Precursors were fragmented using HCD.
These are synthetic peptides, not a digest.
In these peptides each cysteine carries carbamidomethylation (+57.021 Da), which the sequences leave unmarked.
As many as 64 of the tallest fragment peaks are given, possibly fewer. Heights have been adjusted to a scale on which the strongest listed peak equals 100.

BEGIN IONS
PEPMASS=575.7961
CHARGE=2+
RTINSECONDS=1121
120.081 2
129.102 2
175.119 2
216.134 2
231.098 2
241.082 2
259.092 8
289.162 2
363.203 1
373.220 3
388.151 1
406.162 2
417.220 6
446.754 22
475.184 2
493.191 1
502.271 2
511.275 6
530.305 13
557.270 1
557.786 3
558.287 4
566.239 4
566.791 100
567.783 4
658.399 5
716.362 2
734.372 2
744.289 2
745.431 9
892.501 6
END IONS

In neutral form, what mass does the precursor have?
It is 1149.578 Da, since (m/z − 1.00728) × 2 gives that value.

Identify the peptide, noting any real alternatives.
1. EEFSKLQNR: firm, 99%

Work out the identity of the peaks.
* 175.119 = y1
* 289.162 = y2
* 417.220 = y3
* 530.305 = y4
* 658.399 = y5
* 745.431 = y6
* 373.220 = y6++
* 892.501 = y7
* 446.754 = y7++
* 511.275 = y8++
* 259.092 = b2
* 406.162 = b3
* 493.191 = b4
* 734.372 = b6
* 502.271 = y8-H2O++
* 241.082 = b2-H2O
* 388.151 = b3-H2O
* 475.184 = b4-H2O
* 716.362 = b6-H2O
* 231.098 = a2
* 566.791 = p-H2O++
* 216.134 = int SK
* 363.203 = int FSK
* 120.081 = imm. F